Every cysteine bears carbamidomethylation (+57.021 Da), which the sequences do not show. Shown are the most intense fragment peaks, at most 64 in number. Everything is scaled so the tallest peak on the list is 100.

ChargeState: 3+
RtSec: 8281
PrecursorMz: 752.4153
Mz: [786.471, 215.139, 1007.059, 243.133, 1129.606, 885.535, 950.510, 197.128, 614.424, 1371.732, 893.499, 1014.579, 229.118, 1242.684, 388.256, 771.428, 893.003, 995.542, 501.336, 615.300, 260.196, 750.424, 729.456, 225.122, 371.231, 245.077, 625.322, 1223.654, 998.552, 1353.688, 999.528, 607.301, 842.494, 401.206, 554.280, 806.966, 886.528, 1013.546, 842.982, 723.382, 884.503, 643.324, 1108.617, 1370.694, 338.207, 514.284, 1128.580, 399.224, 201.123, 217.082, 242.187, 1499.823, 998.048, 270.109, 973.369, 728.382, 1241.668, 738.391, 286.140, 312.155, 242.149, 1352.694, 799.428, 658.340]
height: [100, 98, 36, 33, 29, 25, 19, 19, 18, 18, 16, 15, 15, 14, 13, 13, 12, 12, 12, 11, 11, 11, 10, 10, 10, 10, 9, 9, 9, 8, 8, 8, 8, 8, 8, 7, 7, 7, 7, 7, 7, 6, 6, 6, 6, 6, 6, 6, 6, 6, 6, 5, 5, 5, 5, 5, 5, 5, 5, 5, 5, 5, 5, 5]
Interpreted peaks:
786.471 y7+
215.139 a2+
1007.059 y18++
243.133 b2+
1129.606 y10+
885.535 y8+
950.510 y17++
614.424 y5+
1371.732 y12+
893.499 y16++ isotope
1014.579 y9+
229.118 int. LD
1242.684 y11+
388.256 y3+
893.003 y16++
995.542 b9-H2O+
501.336 y4+
260.196 y2+
750.424 y13++
729.456 y6+
225.122 b2-H2O+
371.231 y3-NH3+
245.077 int. DE
625.322 b6-H2O+
1223.654 b11-H2O+
998.552 y18-NH3++
1353.688 b12-NH3+
842.494 y15++
554.280 b5-H2O+
806.966 y14++
1013.546 b9+
884.503 b8+
643.324 b6+
1108.617 b10-H2O+
1370.694 b12+
338.207 b3-H2O+
399.224 int. GDLL
201.123 int. LD-CO
217.082 int. DT
242.187 y2-H2O+
1499.823 y13+
998.048 y18-H2O++
1241.668 b11+
738.391 b7-H2O+
286.140 int. EVG
242.149 int. LQ
1352.694 b12-H2O+
First choice: EILDTALKEIDEVGDLLQLK
Estimated probability: 99%
PTMs: none
Calculated monoisotopic mass: 2254.2308 Da
Bond coverage: 17 of 19
Order not shown by the fragments: E1-I2, L19-K20

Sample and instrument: In terms of species, the sample is from Cricetulus griseus. The sample: strain: CHO-K1 (monoclonal antibody producing); material: cells; medium: SFM-II; treatment: 37 °C (no shift). Proteins were subjected to digestion with trypsin. The instrument in this experiment was Orbitrap Eclipse; ions were fragmented by HCD.